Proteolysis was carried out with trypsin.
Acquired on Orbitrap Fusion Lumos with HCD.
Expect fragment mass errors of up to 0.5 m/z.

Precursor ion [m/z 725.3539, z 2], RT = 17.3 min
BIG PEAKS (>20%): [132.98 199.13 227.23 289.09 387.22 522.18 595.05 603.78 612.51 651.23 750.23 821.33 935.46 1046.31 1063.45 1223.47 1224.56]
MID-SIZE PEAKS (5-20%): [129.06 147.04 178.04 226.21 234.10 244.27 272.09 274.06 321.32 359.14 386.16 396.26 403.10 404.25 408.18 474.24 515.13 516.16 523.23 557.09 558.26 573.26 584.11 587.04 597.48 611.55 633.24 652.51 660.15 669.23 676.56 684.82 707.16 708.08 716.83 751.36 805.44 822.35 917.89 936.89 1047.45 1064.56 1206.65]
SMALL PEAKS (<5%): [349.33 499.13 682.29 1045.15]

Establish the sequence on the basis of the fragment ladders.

For the precursor at m/z 725.3539 in charge state 2+, the neutral mass is 1448.693 Da.

The y-ion series, read from the C-terminus, with a start of 19.018 (water plus a proton):
y1 147.04: +128.02 = K/Q
y2 234.10: +87.06 = S
y3 321.32: +87.22 = S
y4 408.18: +86.86 = S
y5 522.18: +114.00 = N
y6 651.23: +129.05 = E
y7 750.23: +99.00 = V
y8 821.33: +71.10 = A
y9 935.46: +114.13 = N
y10 1063.45: +127.99 = K/Q
y11 1223.47: +160.02 = C(+57.02)
Spacing between the final y ion and MH+: 226.23 = tentatively E + P, or L/I + L/I, order unknown

b ions: N-terminus first, starting mass one proton (1.007):
b2 227.23: +226.22 = tentatively E + P, or L/I + L/I, order unknown
b3 387.22: +159.99 = C(+57.02)
b4 515.13: +127.91 = K/Q

The steps fix {226.22}C[Carbamidomethyl](K/Q)NAVENSSS(K/Q), where a mass stands for residues that they leave open.

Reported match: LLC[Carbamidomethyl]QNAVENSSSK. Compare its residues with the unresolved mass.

LL accounts for the 226.22 gap (calc. 226.168).
The peptide's calculated mass is 1448.693 Da.

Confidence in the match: confident
Peaks accounted for:
y1-H2O: 129.06
y1: 147.04
a2: 199.13
b2: 227.23
y2: 234.10
y3: 321.32
a3: 359.14
b3: 387.22
y4: 408.18
b4: 515.13
y5: 522.18
y5 isotope: 523.23
y11++: 612.51
y6-H2O: 633.24
y6: 651.23
b6-H2O: 682.29
y7: 750.23
y7 isotope: 751.36
y8: 821.33
y8 isotope: 822.35
y9: 935.46
y10: 1063.45
y10 isotope: 1064.56
y11: 1223.47
y11 isotope: 1224.56